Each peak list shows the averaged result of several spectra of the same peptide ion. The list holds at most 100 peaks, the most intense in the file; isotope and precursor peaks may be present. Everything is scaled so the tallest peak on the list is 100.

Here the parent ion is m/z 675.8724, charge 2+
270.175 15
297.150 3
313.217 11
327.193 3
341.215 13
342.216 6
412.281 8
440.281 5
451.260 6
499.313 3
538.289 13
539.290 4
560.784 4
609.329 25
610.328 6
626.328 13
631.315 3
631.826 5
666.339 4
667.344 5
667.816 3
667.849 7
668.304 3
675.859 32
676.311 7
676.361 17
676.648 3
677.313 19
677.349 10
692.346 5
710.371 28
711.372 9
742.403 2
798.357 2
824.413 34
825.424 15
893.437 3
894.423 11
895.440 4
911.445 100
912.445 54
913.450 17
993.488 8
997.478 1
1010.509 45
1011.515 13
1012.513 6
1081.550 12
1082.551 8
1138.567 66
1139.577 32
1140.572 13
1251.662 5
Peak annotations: 451.260 (y3+), 538.289 (y4+), 609.329 (y5+), 710.371 (y6+), 824.413 (y7+), 911.445 (y8+), 1010.509 (y9+), 1081.550 (y10+), 1138.567 (y11+), 1251.662 (y12+), 626.328 (y12++), 270.175 (b3+), 341.215 (b4+), 440.281 (b5+), 742.403 (b8+), 893.437 (y8-H2O+), 894.423 (y8-NH3+), 993.488 (y9-NH3+), 560.784 (y11-H2O++), 313.217 (a4+), 412.281 (a5+), 667.344 (prec-NH3++), 675.859 (prec++), 342.216 (b4+ iso1), 539.290 (y4+ iso1), 610.328 (y5+ iso1), 667.849 (prec-NH3++ iso1), 676.361 (prec++ iso1), 711.372 (y6+ iso1), 825.424 (y7+ iso1), 895.440 (y8-NH3+ iso1), 912.445 (y8+ iso1), 913.450 (y8+ iso2), 1011.515 (y9+ iso1), 1012.513 (y9+ iso2), 1082.551 (y10+ iso1), 1139.577 (y11+ iso1), 1140.572 (y11+ iso2)
Proposed peptides:
- VLGAVSNTASYLR: 99%
Calculated mass: 1349.7303 Da | Bonds covered: 10 of 12

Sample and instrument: The origin of the sample is Zea mays. Fragment ions were generated by CID.